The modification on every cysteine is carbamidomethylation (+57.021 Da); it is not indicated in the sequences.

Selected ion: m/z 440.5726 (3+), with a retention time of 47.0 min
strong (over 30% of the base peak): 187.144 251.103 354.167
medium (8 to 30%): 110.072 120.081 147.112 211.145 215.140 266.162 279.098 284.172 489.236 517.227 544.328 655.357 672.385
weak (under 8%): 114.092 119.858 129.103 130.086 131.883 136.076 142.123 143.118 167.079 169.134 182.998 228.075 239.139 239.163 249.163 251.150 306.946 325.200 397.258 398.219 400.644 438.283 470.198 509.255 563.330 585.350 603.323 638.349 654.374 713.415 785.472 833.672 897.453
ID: [Acetyl]-TIDYIQFLHK
Posterior probability: 99%
Formula: C63H94N14O17; Monoisotopic mass: 1318.6921 Da; Precursor error: +2.9 ppm; Matched intensity: 41%; Source protein: Max-like protein X (MLX, Q9UH92); Organism: Homo sapiens; Order not fixed by the main ion series: T1-Y4
Peak labels: 110.072 imm(H) | 120.081 imm(F) | 129.103 y1-H2O+ | 130.086 y1-NH3+ | 136.076 imm(Y) | 147.112 y1+ | 239.139 b2-H2O+ | 266.162 y2-H2O+ | 284.172 y2+ | 354.167 b3-H2O+ | 397.258 y3+ | 398.219 FLH internal | 517.227 b4-H2O+ | 544.328 y4+ | 655.357 y5-NH3+ | 672.385 y5+ | 785.472 y6+

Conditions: organism=Homo sapiens. Peptides were produced with trypsin as the protease. Precursors were fragmented using HCD.